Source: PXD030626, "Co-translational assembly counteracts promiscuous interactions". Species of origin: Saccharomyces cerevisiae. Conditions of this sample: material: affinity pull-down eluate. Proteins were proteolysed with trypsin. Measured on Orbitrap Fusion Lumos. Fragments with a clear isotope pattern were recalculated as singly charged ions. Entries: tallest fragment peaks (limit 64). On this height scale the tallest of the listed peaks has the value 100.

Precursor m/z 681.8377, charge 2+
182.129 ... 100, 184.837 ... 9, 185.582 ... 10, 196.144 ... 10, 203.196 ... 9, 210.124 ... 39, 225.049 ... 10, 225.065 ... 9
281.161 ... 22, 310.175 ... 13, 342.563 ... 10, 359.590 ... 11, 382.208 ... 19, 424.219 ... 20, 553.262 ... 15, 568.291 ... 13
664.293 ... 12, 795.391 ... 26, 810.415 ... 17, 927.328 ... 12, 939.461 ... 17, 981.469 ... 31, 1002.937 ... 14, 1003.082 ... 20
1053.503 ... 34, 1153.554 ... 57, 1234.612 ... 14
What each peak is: none
Rank 1: unidentified
Measured neutral mass: 1361.661 Da